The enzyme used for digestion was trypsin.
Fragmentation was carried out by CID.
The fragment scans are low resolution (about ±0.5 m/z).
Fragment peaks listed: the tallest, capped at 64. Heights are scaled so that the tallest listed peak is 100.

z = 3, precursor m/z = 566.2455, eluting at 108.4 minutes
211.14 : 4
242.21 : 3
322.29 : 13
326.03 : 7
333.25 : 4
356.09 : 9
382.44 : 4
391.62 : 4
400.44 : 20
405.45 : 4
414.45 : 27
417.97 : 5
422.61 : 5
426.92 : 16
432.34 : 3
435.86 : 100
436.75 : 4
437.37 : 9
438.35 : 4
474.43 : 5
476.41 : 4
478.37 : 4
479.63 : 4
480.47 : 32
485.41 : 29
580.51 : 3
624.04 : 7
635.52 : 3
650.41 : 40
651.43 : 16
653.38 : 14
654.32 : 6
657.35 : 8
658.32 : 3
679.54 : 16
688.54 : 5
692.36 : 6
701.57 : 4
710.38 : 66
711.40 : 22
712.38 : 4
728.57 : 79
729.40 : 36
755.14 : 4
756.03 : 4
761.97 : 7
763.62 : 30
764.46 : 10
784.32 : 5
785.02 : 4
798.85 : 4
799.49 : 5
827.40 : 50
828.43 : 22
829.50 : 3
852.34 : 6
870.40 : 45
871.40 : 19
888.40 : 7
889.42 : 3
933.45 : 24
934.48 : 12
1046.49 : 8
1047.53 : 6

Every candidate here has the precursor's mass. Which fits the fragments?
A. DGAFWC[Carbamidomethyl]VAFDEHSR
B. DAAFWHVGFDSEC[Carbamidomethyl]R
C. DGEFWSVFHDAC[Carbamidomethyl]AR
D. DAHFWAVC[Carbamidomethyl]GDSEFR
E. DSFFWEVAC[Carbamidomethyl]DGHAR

The answer is D.

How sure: near certain, 99%
Ions assigned: 322.29 is y2 | 414.45 is b7^2 | 426.92 is y7-H2O^2 | 435.86 is y7^2 | 485.41 is y8^2 or b8-H2O^2 | 580.51 is b10^2 | 624.04 is b11^2 | 653.38 is y5 | 654.32 is y5 iso1 | 657.35 is b5 | 658.32 is b5 iso1 | 679.54 is b12-H2O^2 | 688.54 is b12^2 | 692.36 is y6-H2O | 710.38 is y6 | 711.40 is y6 iso1 | 728.57 is b6 | 729.40 is b6 iso1 | 761.97 is b13^2 | 827.40 is b7 | 828.43 is b7 iso1 | 870.40 is y7 | 871.40 is y7 iso1